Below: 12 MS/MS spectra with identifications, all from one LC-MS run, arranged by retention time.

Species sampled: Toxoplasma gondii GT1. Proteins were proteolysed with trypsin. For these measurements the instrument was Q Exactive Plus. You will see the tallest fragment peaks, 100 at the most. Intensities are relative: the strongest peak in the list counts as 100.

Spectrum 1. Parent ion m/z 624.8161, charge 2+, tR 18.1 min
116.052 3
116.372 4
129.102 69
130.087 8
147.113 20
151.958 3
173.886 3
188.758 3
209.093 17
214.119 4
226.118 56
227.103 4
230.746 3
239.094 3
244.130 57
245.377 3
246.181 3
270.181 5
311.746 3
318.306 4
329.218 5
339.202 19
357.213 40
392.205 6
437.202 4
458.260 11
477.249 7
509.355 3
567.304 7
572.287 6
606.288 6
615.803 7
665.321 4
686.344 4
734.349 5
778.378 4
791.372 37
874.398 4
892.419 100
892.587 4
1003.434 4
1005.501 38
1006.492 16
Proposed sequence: DKITGQEC[Carbamidomethyl]AVK
Probability: 0.99
Runners-up: -
Precursor error: -0.3 ppm | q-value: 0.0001
Assignments: y1-H2O = 129.102 | y1-NH3 = 130.087 | y1 = 147.113 | b2-H2O = 226.118 | b2-NH3 = 227.103 | b2 = 244.130 | y2 = 246.181 | a3 = 329.218 | b3-H2O = 339.202 | b3 = 357.213 | b4 = 458.260 | y4 = 477.249 | y10++ = 567.304 | y5 = 606.288 | y6 = 734.349 | y7 = 791.372 | y8 = 892.419 | y9 = 1005.501

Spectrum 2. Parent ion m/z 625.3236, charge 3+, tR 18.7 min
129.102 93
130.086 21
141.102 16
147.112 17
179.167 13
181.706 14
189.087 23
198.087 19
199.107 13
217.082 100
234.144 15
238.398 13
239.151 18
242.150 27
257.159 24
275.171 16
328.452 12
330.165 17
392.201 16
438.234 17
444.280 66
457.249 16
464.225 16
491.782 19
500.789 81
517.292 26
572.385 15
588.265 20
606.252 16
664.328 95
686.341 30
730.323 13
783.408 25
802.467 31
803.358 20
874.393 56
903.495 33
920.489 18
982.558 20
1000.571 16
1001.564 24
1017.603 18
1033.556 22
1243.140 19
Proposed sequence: GSAAGKEDSAPTTEKPLSK
Probability: 0.90
Runners-up: -
Precursor error: +3.2 ppm | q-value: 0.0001
Assignments: y1-H2O = 129.102 | y1-NH3 = 130.086 | y1 = 147.112 | b3-H2O = 198.087 | y2 = 234.144 | AGK internal = 257.159 | y4 = 444.280 | y9-H2O++ = 491.782 | y9++ = 500.789 | y5 = 572.385 | y7 = 802.467 | b9 = 803.358 | b10 = 874.393 | y9-H2O = 982.558 | y9 = 1000.571

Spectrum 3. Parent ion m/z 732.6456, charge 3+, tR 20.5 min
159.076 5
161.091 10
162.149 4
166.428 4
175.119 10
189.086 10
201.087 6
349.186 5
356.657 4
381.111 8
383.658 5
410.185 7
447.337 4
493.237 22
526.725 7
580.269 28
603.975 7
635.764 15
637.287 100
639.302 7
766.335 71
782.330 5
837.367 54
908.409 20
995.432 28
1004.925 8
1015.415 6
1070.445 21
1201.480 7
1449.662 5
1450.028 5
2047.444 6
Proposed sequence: TSGSSGDHVGGAGMSAAEGSGSSSR
Probability: 0.90
Runners-up: -
Precursor error: +0.2 ppm | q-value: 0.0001
Assignments: SA internal = 159.076 | a2 = 161.091 | y1 = 175.119 | b2 = 189.086 | AE internal = 201.087 | y3 = 349.186 | y9-H2O++ = 410.185 | y5 = 493.237 | b13-H2O++ = 526.725 | y6 = 580.269 | b15-H2O++ = 635.764 | y7 = 637.287 | y8 = 766.335 | y9 = 837.367 | y10 = 908.409 | y11 = 995.432 | b13 = 1070.445 | b14 = 1201.480 | y17-H2O = 1449.662

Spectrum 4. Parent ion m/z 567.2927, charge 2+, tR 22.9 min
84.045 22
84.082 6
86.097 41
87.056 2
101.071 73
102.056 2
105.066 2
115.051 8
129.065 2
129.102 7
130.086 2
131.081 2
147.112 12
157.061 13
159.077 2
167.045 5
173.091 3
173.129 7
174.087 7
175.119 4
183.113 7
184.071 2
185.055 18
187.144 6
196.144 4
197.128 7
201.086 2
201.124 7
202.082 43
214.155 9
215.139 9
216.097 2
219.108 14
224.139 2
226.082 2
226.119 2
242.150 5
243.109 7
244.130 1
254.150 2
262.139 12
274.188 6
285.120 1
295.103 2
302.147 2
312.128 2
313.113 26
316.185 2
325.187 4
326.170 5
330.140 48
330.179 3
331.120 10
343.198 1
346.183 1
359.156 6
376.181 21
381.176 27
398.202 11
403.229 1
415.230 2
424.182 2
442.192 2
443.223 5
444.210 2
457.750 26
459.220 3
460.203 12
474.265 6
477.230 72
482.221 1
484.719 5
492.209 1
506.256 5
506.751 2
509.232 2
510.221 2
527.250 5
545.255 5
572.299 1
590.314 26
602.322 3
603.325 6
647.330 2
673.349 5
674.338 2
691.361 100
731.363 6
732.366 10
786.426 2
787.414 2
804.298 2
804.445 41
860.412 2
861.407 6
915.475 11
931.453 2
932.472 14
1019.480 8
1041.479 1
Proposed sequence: SNQITITNDK
Probability: 0.99
Runners-up: -
Precursor error: -1.4 ppm | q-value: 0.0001
Assignments: imm(Q-NH3) = 84.045 | imm(K-NH3) = 84.082 | imm(L/I) = 86.097 | imm(N) = 87.056 | imm(Q) = 101.071 | y1-H2O = 129.102 | y1-NH3 = 130.086 | y1 = 147.112 | a2 = 174.087 | b2-H2O = 184.071 | b2-NH3 = 185.055 | IT-CO internal = 187.144 | IT-H2O internal = 197.128 | b2 = 202.082 | QI-CO internal = 214.155 | IT internal = 215.139 | TN internal = 216.097 | QI internal = 242.150 | NQ internal = 243.109 | y2-H2O = 244.130 | y2 = 262.139 | a3 = 302.147 | b3-H2O = 312.128 | b3-NH3 = 313.113 | TIT internal = 316.185 | QIT-H2O internal = 325.187 | b3 = 330.140 | QIT internal = 343.198 | y6++ = 346.183 | y3-NH3 = 359.156 | y3 = 376.181 | a4 = 415.230 | b4 = 443.223 | ITND internal = 444.210 | y8-H2O++ = 457.750 | y4-H2O = 459.220 | y4-NH3 = 460.203 | y4 = 477.230 | b5-NH3 = 527.250 | y5-H2O = 572.299 | y5 = 590.314 | y6-H2O = 673.349 | y6-NH3 = 674.338 | y6 = 691.361 | y7-NH3 = 787.414 | y7 = 804.445 | y8-NH3 = 915.475

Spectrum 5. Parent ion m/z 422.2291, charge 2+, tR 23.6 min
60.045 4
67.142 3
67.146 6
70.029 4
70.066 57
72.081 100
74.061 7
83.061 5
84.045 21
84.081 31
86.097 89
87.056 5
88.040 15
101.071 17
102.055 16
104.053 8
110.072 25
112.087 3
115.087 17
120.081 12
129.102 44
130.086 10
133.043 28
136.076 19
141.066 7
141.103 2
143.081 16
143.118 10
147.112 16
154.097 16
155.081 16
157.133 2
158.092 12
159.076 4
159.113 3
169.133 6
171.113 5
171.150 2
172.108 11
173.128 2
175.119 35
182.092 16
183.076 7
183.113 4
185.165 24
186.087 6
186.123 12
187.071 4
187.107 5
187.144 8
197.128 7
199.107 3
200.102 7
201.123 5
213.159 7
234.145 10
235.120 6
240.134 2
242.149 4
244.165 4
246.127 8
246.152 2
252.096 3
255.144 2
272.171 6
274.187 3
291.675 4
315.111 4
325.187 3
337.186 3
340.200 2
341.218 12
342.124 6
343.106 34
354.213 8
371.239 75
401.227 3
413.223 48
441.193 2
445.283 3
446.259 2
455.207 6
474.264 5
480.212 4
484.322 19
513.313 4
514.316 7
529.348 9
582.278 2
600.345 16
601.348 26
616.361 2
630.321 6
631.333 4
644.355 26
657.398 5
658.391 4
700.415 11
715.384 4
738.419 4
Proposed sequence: QAC[Carbamidomethyl]LPVR
Probability: 0.99
Runners-up: -
Precursor error: +0.5 ppm | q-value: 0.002
Assignments: imm(P) = 70.066 | imm(V) = 72.081 | imm(Q-NH3) = 84.045 | imm(L/I) = 86.097 | a1 = 101.071 | imm(R-NH3) = 112.087 | imm(C(cam)) = 133.043 | y1-NH3 = 158.092 | PV-CO internal = 169.133 | a2 = 172.108 | y1 = 175.119 | b2-H2O = 182.092 | b2-NH3 = 183.076 | PV internal = 197.128 | b2 = 200.102 | y2 = 274.187 | b3-H2O = 342.124 | b3-NH3 = 343.106 | y3-NH3 = 354.213 | y3 = 371.239 | precursor-H2O++ = 413.223 | b4-H2O = 455.207 | y4 = 484.322 | y5 = 644.355 | y6 = 715.384

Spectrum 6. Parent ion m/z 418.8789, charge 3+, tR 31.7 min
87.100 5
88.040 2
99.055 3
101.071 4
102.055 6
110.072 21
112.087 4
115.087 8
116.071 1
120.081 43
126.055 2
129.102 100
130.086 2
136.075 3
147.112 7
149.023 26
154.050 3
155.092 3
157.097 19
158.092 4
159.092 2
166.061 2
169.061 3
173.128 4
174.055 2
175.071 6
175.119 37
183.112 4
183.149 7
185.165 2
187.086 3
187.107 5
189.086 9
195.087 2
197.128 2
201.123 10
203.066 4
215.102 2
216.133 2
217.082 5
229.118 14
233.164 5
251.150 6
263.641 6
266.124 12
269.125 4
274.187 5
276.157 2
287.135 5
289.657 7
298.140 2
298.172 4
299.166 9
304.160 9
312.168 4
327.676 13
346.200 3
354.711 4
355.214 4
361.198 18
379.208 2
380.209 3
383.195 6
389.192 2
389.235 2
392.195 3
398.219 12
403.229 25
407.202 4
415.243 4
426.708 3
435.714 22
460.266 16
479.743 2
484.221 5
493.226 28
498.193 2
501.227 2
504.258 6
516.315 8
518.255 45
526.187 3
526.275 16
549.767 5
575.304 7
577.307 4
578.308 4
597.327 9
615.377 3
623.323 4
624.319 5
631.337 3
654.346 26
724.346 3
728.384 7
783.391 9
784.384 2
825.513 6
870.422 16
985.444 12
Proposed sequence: GVIDSEGHVWR
Probability: 0.99
Runners-up: -
Precursor error: -0.3 ppm | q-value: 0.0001
Assignments: imm(D) = 88.040 | imm(E) = 102.055 | imm(H) = 110.072 | imm(R-NH3) = 112.087 | a2 = 129.102 | b2 = 157.097 | y1-NH3 = 158.092 | imm(W) = 159.092 | DS-CO internal = 175.071 | y1 = 175.119 | SE-CO internal = 189.086 | GH internal = 195.087 | ID-CO internal = 201.123 | DS internal = 203.066 | SE internal = 217.082 | ID internal = 229.118 | y4++ = 299.166 | y5++ = 327.676 | y2 = 361.198 | y6-H2O++ = 383.195 | y6++ = 392.195 | y7-H2O++ = 426.708 | y7++ = 435.714 | y3 = 460.266 | y8-H2O++ = 484.221 | y8++ = 493.226 | y9++ = 549.767 | y4 = 597.327 | y5 = 654.346 | y6 = 783.391 | y7 = 870.422 | y8 = 985.444

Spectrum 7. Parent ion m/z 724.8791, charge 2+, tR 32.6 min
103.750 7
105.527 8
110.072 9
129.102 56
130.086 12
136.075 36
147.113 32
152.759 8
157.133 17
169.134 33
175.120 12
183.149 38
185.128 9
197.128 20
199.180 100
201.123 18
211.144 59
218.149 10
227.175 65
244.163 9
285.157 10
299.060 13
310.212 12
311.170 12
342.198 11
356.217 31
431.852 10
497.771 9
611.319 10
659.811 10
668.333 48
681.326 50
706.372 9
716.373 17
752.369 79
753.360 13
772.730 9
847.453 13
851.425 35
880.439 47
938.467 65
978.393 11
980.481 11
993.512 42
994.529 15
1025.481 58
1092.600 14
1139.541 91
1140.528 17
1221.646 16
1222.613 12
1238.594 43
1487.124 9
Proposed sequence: LPVNSSVAGSQSFR
Probability: 0.99
Runners-up: -
Precursor error: +1.2 ppm | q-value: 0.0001
Assignments: PV-CO internal = 169.134 | y1 = 175.120 | a2 = 183.149 | PV internal = 197.128 | b2 = 211.144 | b3 = 310.212 | PVN internal = 311.170 | y13-NH3++ = 659.811 | y13++ = 668.333 | y6 = 681.326 | precursor-NH3++ = 716.373 | y7 = 752.369 | y8 = 851.425 | y9 = 938.467 | y10 = 1025.481 | y11 = 1139.541 | y12 = 1238.594

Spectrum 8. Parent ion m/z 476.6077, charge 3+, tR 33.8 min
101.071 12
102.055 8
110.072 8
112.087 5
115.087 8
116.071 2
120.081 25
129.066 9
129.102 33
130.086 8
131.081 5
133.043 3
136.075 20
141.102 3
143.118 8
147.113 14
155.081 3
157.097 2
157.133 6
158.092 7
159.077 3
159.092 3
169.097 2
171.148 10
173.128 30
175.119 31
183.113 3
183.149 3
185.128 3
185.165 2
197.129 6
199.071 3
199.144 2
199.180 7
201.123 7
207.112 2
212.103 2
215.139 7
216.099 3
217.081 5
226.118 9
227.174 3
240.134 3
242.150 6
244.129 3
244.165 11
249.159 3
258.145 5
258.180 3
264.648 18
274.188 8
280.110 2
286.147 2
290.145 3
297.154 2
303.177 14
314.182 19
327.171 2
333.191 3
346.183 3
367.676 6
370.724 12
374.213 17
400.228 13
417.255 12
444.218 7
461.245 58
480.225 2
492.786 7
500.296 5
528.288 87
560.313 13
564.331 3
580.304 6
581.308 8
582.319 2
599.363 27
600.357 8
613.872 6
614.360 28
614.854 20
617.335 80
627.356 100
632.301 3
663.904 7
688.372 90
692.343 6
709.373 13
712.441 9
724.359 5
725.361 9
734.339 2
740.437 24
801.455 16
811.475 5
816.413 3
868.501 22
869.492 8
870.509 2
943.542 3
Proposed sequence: RTAAQVLAGVSAGAR
Probability: 0.99
Runners-up: -
Precursor error: +0.6 ppm | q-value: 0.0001
Assignments: imm(Q) = 101.071 | imm(R-NH3) = 112.087 | AG internal = 129.066 | GV-CO internal = 129.102 | SA-CO internal = 131.081 | GV internal = 157.097 | LA-CO internal = 157.133 | y1-NH3 = 158.092 | SA internal = 159.077 | y1 = 175.119 | LA internal = 185.128 | SAG internal = 216.099 | TAA-H2O internal = 226.118 | VSA-H2O internal = 240.134 | LAG internal = 242.150 | TAA internal = 244.129 | VSA internal = 258.145 | b5++ = 264.648 | y3-NH3 = 286.147 | y3 = 303.177 | b6++ = 314.182 | b7++ = 370.724 | y4 = 374.213 | b4 = 400.228 | y5-NH3 = 444.218 | y5 = 461.245 | a5 = 500.296 | b5 = 528.288 | y6 = 560.313 | a6 = 599.363 | y7 = 617.335 | b6 = 627.356 | y8 = 688.372 | a7 = 712.441 | b7 = 740.437 | y9 = 801.455 | b8 = 811.475 | b9 = 868.501

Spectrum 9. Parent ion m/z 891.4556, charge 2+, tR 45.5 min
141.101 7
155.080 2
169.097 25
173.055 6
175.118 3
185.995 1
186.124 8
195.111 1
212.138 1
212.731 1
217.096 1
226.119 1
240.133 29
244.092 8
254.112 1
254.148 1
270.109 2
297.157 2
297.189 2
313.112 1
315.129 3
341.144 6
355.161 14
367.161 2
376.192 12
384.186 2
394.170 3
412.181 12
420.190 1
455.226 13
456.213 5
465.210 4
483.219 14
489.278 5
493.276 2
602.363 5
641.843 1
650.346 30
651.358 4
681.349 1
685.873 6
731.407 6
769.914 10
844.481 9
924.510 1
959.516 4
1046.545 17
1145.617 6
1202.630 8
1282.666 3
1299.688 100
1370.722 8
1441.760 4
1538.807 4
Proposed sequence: DGAPAAPGVSDIELISNR
Probability: 0.99
Runners-up: -
Precursor error: +0.6 ppm | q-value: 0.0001
Assignments: AP-CO internal = 141.101 | PG internal = 155.080 | AP internal = 169.097 | b2 = 173.055 | y1 = 175.118 | GAP internal = 226.119 | APA internal = 240.133 | b3 = 244.092 | PGV internal = 254.148 | GAPA internal = 297.157 | b4 = 341.144 | y3 = 376.192 | a5 = 384.186 | b5-H2O = 394.170 | b5 = 412.181 | a6 = 455.226 | b6-H2O = 465.210 | b6 = 483.219 | y4 = 489.278 | PAAPGV internal = 493.276 | y5 = 602.363 | y12++ = 650.346 | y13++ = 685.873 | y6 = 731.407 | y15++ = 769.914 | y7 = 844.481 | y8 = 959.516 | y9 = 1046.545 | y10 = 1145.617 | y11 = 1202.630 | y12-NH3 = 1282.666 | y12 = 1299.688 | y13 = 1370.722 | y14 = 1441.760 | y15 = 1538.807

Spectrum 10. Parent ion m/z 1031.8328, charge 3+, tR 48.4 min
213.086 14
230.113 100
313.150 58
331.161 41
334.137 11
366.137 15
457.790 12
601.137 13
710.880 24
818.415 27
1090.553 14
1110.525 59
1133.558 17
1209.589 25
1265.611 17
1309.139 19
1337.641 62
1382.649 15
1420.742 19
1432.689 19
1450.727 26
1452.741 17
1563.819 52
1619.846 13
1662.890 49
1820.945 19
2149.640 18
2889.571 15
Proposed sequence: TQTFSTYSDNQSAVLIQVYEGERPMTK
Probability: 0.90
Runners-up: -
Precursor error: +0.2 ppm | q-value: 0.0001
Assignments: b2-NH3 = 213.086 | b2 = 230.113 | b3-H2O = 313.150 | b3 = 331.161 | y7 = 818.415 | y9 = 1110.525 | y10 = 1209.589 | y11 = 1337.641 | y25++ = 1432.689 | y12 = 1450.727 | y13 = 1563.819 | y14 = 1662.890 | y16 = 1820.945

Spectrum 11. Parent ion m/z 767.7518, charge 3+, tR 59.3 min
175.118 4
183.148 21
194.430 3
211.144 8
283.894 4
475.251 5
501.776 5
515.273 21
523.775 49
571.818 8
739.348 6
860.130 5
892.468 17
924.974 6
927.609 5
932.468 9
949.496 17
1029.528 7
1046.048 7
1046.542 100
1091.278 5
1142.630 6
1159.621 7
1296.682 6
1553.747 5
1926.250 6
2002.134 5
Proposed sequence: IPPDVEQILHLPPINMGVYR
Probability: 0.90
Runners-up: -
Precursor error: -0.7 ppm | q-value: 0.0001
Assignments: y1 = 175.118 | a2 = 183.148 | b2 = 211.144 | y8++ = 475.251 | y9++ = 523.775 | b10++ = 571.818 | y6 = 739.348 | b8 = 892.468 | y8-NH3 = 932.468 | y8 = 949.496 | y9-NH3 = 1029.528 | y18++ = 1046.048 | y9 = 1046.542 | b10 = 1142.630 | y10 = 1159.621 | y11 = 1296.682

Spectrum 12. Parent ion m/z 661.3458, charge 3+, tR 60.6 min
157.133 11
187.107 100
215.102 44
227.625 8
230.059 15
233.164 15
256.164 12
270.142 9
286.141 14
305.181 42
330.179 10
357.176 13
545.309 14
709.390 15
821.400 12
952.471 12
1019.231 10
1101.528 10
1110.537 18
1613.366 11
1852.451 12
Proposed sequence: DVAALAAFLASDQAGYITGK
Probability: 0.90
Runners-up: -
Precursor error: -0.0 ppm | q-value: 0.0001
Assignments: a2 = 187.107 | b2 = 215.102 | AAL internal = 256.164 | b3 = 286.141 | y3 = 305.181 | b4 = 357.176 | y7 = 709.390 | y9 = 952.471 | y11 = 1110.537